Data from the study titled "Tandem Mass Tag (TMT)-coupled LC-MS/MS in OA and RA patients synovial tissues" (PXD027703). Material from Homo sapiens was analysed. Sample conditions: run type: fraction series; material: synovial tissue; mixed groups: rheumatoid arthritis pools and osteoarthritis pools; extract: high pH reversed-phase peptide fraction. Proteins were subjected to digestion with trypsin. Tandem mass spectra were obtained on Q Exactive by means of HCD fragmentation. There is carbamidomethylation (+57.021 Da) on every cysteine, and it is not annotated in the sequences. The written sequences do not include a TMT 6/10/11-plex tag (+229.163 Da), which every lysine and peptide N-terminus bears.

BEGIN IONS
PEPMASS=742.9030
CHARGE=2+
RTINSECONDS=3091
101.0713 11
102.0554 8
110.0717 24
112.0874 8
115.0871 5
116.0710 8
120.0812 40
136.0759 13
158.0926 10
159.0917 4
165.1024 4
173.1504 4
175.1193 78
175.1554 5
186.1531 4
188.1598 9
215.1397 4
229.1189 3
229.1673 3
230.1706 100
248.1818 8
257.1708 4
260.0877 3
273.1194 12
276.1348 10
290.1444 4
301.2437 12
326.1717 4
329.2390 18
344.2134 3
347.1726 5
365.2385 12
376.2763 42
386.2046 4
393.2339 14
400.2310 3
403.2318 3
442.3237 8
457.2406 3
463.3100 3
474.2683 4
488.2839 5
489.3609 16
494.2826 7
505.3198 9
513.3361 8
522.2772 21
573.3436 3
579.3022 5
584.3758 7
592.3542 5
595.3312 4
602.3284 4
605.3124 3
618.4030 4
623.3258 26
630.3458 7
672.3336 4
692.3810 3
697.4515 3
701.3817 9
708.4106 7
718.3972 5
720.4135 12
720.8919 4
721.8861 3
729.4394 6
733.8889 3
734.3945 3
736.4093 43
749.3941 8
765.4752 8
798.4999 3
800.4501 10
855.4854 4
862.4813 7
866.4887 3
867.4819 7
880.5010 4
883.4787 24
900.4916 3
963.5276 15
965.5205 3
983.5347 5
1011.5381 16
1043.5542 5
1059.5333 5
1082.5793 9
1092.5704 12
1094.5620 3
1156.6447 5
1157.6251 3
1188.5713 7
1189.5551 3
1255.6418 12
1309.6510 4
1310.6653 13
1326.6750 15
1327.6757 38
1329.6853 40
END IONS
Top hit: YETLFQALDR
Probability: 99%
Mods: only the fixed ones
Matched intensity: 52%
Backbone bonds with an ion: 9 of 9
Neutral mass: 1483.791 Da
Fragment annotation: imm Q = 101.0713; imm E = 102.0554; imm R-NH3 = 112.0874; imm F = 120.0812; imm Y = 136.0759; y1-NH3 = 158.0926; y1 = 175.1193; tag ion = 230.1706; y2-NH3 = 273.1194; y2 = 290.1444; internal FQA = 347.1726; a1 = 365.2385; y3-NH3 = 386.2046; b1 = 393.2339; y3 = 403.2318; y4-NH3 = 457.2406; y4 = 474.2683; a2 = 494.2826; b2 = 522.2772; a3 = 595.3312; y5 = 602.3284; b3-H2O = 605.3124; b3 = 623.3258; a4 = 708.4106; b4-H2O = 718.3972; prec-NH3++ = 734.3945; b4 = 736.4093; y6 = 749.3941; a5 = 855.4854; y7 = 862.4813; b5 = 883.4787; y8 = 963.5276; b6 = 1011.5381; b7 = 1082.5793; y9 = 1092.5704